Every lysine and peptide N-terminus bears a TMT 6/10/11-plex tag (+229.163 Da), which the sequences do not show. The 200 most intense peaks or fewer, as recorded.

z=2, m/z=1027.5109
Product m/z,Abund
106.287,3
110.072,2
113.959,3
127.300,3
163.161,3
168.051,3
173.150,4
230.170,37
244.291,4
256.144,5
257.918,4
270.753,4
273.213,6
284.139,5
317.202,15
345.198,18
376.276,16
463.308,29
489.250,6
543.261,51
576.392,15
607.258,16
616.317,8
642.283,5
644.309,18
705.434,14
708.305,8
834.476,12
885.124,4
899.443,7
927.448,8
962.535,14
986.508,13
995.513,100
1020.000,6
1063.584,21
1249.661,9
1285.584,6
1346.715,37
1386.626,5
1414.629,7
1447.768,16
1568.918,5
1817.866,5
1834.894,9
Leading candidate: DM[Oxidation]DTPWTQEEISK
Confidence: almost certain
Modified residues: oxidation on M2
Chemical formula: C83[13C]8H142N18[15N]2O31S
Calculated mass: 2053.0080 Da
Mass error: -0.4 ppm
Explained intensity: 79%
Backbone bonds with an ion: 11 of 12
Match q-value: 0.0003
Protein: Microtubule-associated protein (MAP4, A0A8C0P3H4)
Species: Canis lupus
Neutral mass: 2053.007 Da
Stretches of unproven order: M2-D3
Marked peaks: 230.170 tag ion, 256.144 internal PW-CO, 284.139 internal PW, 317.202 a1, 345.198 b1, 376.276 y1, 463.308 y2, 543.261 b3-CH4SO, 576.392 y3, 607.258 b3, 644.309 b4-CH4SO, 705.434 y4, 708.305 b4, 834.476 y5, 962.535 y6, 995.513 parent-CH4SO²⁺, 1063.584 y7, 1249.661 y8, 1285.584 b9-CH4SO, 1346.715 y9, 1414.629 b10-CH4SO, 1447.768 y10

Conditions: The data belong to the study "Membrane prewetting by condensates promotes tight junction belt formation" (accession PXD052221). Species: Canis lupus familiaris. The sample: strain: MDCK-II. The proteins underwent trypsin digestion. Data were collected on Orbitrap Fusion Lumos.